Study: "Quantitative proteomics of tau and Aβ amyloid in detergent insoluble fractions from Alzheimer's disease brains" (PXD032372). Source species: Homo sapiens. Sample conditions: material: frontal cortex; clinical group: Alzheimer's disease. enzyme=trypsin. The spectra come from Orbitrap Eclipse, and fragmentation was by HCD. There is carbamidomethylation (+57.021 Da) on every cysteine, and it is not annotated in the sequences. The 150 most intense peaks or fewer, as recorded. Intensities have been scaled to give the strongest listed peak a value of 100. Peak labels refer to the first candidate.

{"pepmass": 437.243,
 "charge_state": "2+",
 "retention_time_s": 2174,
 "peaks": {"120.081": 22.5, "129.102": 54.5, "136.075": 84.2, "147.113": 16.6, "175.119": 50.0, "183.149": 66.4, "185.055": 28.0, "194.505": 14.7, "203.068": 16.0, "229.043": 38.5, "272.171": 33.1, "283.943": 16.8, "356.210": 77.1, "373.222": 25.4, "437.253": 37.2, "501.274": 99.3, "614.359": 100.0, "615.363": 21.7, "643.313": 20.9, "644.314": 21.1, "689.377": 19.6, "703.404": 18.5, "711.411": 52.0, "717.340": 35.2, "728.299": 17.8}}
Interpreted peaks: 175.119 y1 +R | 272.171 y2 +P | 373.222 y3 +T | 501.274 b5
Leading candidate: TLSAQTPR - 90%
Modifications: none
Molecular formula: C36H64N12O13
Explained intensity: 21%
Bond coverage: 3 of 7
Species: Homo sapiens